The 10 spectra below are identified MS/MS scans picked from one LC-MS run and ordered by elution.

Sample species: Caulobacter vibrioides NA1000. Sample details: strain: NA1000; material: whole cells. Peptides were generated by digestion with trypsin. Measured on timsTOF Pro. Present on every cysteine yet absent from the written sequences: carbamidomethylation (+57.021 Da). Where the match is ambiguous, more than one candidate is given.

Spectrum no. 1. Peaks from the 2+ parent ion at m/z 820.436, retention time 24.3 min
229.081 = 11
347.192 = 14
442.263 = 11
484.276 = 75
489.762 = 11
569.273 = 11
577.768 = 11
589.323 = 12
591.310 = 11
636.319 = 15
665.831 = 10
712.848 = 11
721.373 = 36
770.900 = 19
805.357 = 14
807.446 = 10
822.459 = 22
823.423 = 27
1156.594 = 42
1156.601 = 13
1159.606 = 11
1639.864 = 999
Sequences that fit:
#1 VVIGDGPQREELAEK: good, 90%
Mods: none
Molecular formula: C70H118N20O25
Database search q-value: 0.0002
Protein: GT1-family glycosyltransferase (CCNA_03455, A0A0H3CEZ7)
Protein positions: 211-225
Species: Caulobacter vibrioides
Neutral mass: 1638.857 Da
Residues the ladder does not order: I3-G4, G6-E10, E11-L12, A13-K15
Annotation: 347.192 y3; 442.263 y4-H2O; 484.276 b5; 589.323 y5; 636.319 y11(2+); 712.848 y13-NH3(2+); 721.373 y13(2+); 770.900 y14(2+); 1156.594 y10; 1639.864 p

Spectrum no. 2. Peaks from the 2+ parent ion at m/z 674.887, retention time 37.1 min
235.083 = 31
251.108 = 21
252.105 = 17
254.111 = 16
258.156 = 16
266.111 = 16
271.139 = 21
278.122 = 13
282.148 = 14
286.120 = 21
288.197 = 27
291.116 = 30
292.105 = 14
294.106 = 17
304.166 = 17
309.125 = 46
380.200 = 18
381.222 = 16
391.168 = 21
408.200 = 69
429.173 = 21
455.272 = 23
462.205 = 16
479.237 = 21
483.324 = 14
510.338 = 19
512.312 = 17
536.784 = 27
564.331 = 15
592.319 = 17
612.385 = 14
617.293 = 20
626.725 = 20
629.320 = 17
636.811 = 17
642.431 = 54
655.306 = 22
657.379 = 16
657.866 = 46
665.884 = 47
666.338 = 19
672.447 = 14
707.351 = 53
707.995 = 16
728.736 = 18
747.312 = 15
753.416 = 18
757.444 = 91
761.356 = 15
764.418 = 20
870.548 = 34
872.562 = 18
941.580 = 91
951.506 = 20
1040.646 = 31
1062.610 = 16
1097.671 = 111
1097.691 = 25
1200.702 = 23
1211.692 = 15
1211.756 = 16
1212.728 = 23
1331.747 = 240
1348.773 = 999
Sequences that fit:
#1 HNGVALDAALVLR: firm, 99%
Mods: none
Molecular formula: C59H101N19O17
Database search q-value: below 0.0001
Protein: tRNA modification GTPase MnmE (mnmE, B8GW34)
Protein positions: 51-63
Species: Caulobacter vibrioides
Neutral mass: 1347.759 Da
Residues the ladder does not order: A8-R13
Annotation: 235.083 b2-NH3; 252.105 b2; 271.139 int NGV; 291.116 b3-H2O; 292.105 b3-NH3; 309.125 b3; 391.168 b4-NH3; 408.200 b4; 462.205 b5-NH3; 479.237 b5; 483.324 y4-NH3; 512.312 y10-NH3(2+); 592.319 b6; 642.431 y6; 665.884 p-H2O(2+); 707.351 b7; 757.444 y7; 761.356 b8-NH3; 870.548 y8; 941.580 y9; 1040.646 y10; 1097.671 y11; 1211.692 y12; 1348.773 p

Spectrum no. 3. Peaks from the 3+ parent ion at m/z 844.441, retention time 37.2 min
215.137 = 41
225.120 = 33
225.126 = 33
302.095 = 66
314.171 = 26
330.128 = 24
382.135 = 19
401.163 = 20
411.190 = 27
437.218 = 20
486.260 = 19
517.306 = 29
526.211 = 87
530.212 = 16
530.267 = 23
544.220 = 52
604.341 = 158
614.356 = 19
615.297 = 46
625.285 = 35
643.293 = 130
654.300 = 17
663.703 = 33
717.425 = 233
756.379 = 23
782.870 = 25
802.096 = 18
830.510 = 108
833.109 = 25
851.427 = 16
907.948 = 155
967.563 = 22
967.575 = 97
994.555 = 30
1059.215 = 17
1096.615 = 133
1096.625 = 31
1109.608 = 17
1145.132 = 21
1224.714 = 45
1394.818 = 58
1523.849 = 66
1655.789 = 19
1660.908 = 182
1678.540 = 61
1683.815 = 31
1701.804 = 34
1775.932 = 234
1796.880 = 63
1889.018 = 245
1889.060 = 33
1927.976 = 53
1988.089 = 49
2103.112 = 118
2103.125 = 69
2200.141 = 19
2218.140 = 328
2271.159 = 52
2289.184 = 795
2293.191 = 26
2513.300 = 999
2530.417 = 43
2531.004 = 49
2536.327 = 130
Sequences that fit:
#1 EIADDVIDHEGLKEHLISTLQR: firm, 99%
Mods: none
Molecular formula: C109H179N31O38
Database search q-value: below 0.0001
Protein: DNA-directed RNA polymerase subunit omega (rpoZ, B8H618)
Protein positions: 52-73
Species: Caulobacter vibrioides
Neutral mass: 2530.301 Da
Residues the ladder does not order: E1-I2, G11-L12, T19-R22
Annotation: 215.137 a2; 225.126 b2-H2O; 302.095 int ADD; 314.171 b3; 330.128 int DDV; 382.135 int DHE; 411.190 b4-H2O; 517.306 y4; 526.211 b5-H2O; 544.220 b5; 604.341 y5; 615.297 a6; 625.285 b6-H2O; 643.293 b6; 654.300 b12(2+); 717.425 y6; 756.379 b7; 782.870 b14(2+); 830.510 y7; 907.948 b16(2+); 967.563 y8; 994.555 y17(2+); 1096.615 y9; 1224.714 y10; 1394.818 y12; 1523.849 y13; 1660.908 y14; 1683.815 b15-H2O; 1701.804 b15; 1775.932 y15; 1796.880 b16-H2O; 1889.018 y16; 1927.976 b17; 1988.089 y17; 2103.125 y18; 2200.141 y19-H2O; 2218.140 y19; 2271.159 y20-H2O; 2289.184 y20

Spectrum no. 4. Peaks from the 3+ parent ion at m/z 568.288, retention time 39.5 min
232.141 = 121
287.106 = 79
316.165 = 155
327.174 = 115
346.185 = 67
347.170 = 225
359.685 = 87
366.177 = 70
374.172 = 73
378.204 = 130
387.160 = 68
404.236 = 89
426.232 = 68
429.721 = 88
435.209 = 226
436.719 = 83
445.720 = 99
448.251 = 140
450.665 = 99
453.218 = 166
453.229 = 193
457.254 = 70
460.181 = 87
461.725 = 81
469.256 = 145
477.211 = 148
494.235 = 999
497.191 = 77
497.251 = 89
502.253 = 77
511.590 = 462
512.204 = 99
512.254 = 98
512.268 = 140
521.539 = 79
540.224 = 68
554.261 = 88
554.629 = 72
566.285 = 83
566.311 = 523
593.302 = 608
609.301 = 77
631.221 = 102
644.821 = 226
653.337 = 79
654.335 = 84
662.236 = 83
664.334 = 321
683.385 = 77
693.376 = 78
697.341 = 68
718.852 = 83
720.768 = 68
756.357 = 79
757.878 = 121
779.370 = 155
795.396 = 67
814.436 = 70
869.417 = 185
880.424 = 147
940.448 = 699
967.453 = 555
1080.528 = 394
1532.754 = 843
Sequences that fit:
#1 GLPFAHLSTDAVFDGR: firm, 99%
Mods: none
Molecular formula: C77H115N21O23
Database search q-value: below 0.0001
Protein: dTDP-4-dehydrorhamnose reductase (CCNA_03730, A0A0H3CFS1)
Protein positions: 92-107
Species: Caulobacter vibrioides
Neutral mass: 1701.842 Da
Residues the ladder does not order: G1-L2, P3-F4, G15-R16
Annotation: 232.141 y2; 316.165 int PFA; 347.170 y3; 469.256 int FAHL; 477.211 y4-NH3; 494.235 y4; 511.590 y14(3+); 566.311 int PFAHL; 593.302 y5; 609.301 y11(2+); 644.821 y12(2+); 664.334 y6; 757.878 y14-H2O(2+); 779.370 y7; 880.424 y8; 967.453 y9; 1080.528 y10; 1532.754 y14

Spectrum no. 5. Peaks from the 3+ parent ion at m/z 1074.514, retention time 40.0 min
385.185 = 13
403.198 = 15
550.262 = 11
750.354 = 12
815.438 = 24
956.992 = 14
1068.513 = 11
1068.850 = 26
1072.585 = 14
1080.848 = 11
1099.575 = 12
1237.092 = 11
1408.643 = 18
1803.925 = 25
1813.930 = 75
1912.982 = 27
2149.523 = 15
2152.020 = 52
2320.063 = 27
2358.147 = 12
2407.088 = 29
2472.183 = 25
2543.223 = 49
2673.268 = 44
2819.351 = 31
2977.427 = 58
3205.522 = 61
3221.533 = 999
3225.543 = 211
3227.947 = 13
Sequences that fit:
#1 MISAFEANCDGLVGPTHSYVGLSPGNLASTR: good, 90%
Mods: only the fixed ones
Molecular formula: C138H217N39O46S2
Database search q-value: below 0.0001
Protein: N-succinylarginine dihydrolase 2 (astB2, Q9A7W1)
Protein positions: 1-31
Species: Caulobacter vibrioides
Neutral mass: 3220.520 Da
Residues the ladder does not order: M1-I2, S3-A4, D10-L12, G14-V20, G21-L22, P24-R31
Annotation: 385.185 b4-H2O; 403.198 b4; 550.262 b5; 750.354 b7; 815.438 y8; 956.992 y19(2+); 1068.513 p-H2O(3+); 1068.850 p-NH3(3+); 1072.585 y11; 1099.575 y22(2+); 1408.643 b13; 1813.930 y18; 1912.982 y19; 2320.063 b22; 2358.147 y23; 2407.088 b23; 2472.183 y24; 2543.223 y25; 2819.351 y27; 2977.427 y29; 3221.533 p

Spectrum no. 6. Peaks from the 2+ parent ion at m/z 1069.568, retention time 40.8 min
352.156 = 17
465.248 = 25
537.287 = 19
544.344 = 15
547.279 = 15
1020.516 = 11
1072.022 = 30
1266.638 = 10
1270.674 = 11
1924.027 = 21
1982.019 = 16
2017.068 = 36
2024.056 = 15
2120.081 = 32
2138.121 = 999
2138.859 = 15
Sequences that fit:
#1 VDHIAGGEIQLAQFDLGGGLK: good, 90%
Mods: none
Molecular formula: C95H152N26O30
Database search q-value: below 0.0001
Protein: DUF2171 domain-containing protein (CCNA_01601, A0A0H3C7U6)
Protein positions: 24-44
Species: Caulobacter vibrioides
Neutral mass: 2137.121 Da
Residues the ladder does not order: V1-D2, A5-Q10, L11-D15, L16-K21
Annotation: 352.156 b3; 465.248 b4; 544.344 y6; 1020.516 b10; 1924.027 y19; 2138.121 p

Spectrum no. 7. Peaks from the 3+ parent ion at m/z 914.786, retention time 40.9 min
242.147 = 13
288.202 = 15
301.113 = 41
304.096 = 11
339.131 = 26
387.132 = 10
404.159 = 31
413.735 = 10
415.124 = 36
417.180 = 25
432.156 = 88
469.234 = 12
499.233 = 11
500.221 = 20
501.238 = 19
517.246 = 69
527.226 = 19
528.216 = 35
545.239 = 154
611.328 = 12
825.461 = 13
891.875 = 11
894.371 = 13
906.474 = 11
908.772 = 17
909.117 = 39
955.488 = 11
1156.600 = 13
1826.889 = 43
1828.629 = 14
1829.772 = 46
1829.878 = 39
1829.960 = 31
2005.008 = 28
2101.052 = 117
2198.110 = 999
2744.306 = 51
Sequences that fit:
#1 QGDMIPPPGASTFTSETSLTLAHDLR: good, 90%
Mods: none
Molecular formula: C118H188N32O41S
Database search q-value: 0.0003
Protein: Riboflavin biosynthesis protein RibD (CCNA_00929, A0A0H3C5Y7)
Protein positions: 180-205
Species: Caulobacter vibrioides
Neutral mass: 2741.336 Da
Residues the ladder does not order: Q1-D3, P7-L19, T20-L21, A22-D24, L25-R26
Annotation: 288.202 y2; 301.113 b3; 304.096 int GDM; 404.159 a4; 415.124 b4-NH3; 417.180 int GDMI; 432.156 b4; 517.246 a5; 527.226 b5-H2O; 528.216 b5-NH3; 545.239 b5; 611.328 y5; 825.461 y7; 908.772 p-H2O(3+); 909.117 p-NH3(3+); 2101.052 y20; 2198.110 y21

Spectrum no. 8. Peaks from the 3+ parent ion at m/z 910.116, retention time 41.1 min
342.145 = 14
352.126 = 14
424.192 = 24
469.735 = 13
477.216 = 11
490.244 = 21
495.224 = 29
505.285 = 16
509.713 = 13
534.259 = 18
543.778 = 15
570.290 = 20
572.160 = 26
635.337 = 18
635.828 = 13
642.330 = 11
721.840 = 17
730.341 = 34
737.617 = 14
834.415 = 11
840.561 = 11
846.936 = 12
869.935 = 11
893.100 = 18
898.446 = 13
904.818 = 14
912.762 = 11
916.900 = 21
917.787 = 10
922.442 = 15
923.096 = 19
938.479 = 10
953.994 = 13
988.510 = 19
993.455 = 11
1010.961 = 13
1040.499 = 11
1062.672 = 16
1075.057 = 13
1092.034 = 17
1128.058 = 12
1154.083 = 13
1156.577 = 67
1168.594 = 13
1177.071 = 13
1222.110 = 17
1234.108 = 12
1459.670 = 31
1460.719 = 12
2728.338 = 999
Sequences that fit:
#1 GATGHASATAIFALPADHPAFAYLDDK: good, 90%
Mods: none
Molecular formula: C124H182N32O38
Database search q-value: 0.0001
Protein: DNA repair protein RecN (CCNA_02062, A0A0H3C835)
Protein positions: 58-84
Species: Caulobacter vibrioides
Neutral mass: 2727.326 Da
Residues the ladder does not order: G1-H5, S7-I11, F12-A13, P15-Y23, L24-D25, D26-K27
Annotation: 424.192 b5; 469.735 b11(2+); 477.216 b6-H2O; 490.244 y4; 495.224 b6; 534.259 b12-H2O(2+); 635.337 b14(2+); 721.840 y13-NH3(2+); 730.341 y13(2+); 938.479 b11; 1156.577 b13; 1234.108 b25(2+); 1459.670 y13; 2728.338 p

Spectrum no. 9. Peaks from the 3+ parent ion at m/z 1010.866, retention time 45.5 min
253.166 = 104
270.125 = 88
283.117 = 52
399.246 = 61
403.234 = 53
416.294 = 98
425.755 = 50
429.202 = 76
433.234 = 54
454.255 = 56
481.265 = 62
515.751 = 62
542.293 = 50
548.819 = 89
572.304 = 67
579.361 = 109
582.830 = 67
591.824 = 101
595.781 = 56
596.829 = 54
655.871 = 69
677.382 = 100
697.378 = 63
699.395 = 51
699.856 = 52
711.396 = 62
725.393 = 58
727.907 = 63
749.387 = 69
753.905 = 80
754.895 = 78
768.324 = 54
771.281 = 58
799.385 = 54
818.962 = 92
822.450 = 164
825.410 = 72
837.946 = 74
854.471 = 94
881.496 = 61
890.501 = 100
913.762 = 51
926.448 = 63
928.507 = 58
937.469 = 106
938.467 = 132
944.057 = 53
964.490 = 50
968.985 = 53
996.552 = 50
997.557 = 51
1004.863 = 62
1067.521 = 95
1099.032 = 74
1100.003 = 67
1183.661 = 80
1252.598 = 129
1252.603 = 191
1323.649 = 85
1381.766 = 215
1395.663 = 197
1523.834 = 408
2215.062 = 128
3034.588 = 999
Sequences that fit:
#1 IRPPFNVTAVSQAAALAAWEDQDYLKR: good, 90%
Mods: none
Molecular formula: C137H212N38O40
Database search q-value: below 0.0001
Protein: Histidinol-phosphate aminotransferase 2 (hisC2, Q9A5B6)
Protein positions: 266-292
Species: Caulobacter vibrioides
Neutral mass: 3029.576 Da
Residues the ladder does not order: I1-A9, V10-S11, W19-E20, Q22-D23, L25-R27
Annotation: 253.166 b2-NH3; 416.294 y3; 454.255 b8-H2O(2+); 579.361 y4; 582.830 b11-H2O(2+); 591.824 b11(2+); 655.871 b12(2+); 753.905 b15-NH3(2+); 818.962 b16(2+); 822.450 y6; 825.410 y14(2+); 854.471 b17(2+); 881.496 b18-NH3(2+); 937.469 y7; 996.552 b9; 997.557 b9 M+1; 1004.863 p-H2O(3+); 1252.598 y9; 1323.649 y10; 1381.766 b13; 1523.834 b15

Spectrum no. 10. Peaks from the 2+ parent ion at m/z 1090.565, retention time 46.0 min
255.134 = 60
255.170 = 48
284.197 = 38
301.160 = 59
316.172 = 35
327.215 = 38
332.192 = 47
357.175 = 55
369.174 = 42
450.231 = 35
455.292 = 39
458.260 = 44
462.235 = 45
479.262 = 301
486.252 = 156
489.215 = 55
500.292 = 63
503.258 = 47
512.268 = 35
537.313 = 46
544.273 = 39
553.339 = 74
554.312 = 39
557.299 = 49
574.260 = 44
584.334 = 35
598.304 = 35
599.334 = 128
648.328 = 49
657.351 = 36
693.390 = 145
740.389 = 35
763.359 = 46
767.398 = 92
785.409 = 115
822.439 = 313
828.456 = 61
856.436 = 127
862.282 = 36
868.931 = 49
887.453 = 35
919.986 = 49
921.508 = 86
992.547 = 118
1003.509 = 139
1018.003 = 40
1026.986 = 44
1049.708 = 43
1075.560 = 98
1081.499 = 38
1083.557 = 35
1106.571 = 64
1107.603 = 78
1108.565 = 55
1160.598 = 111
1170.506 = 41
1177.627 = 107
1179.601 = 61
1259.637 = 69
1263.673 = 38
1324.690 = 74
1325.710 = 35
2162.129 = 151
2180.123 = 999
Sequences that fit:
#1 VLADSLGEAFANAVETIFNAK: firm, 99%
Mods: none
Molecular formula: C98H154N24O32
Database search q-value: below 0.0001
Protein: Arabinose-5-phosphate isomerase (CCNA_02346, A0A0H3CA79)
Protein positions: 23-43
Species: Caulobacter vibrioides
Neutral mass: 2179.115 Da
Residues the ladder does not order: V1-A3, D4-S5, G7-E8, T16-I17, N19-K21
Annotation: 284.197 b3; 332.192 y3; 458.260 a5; 462.235 y4-NH3; 479.262 y4; 486.252 b5; 599.334 b6; 693.390 y6; 767.398 b8-H2O; 785.409 b8; 822.439 y7; 856.436 b9; 921.508 y8; 992.547 y9; 1003.509 b10; 1106.571 y10; 1160.598 y11-NH3; 1177.627 y11; 1259.637 b13; 1324.690 y12; 2180.123 p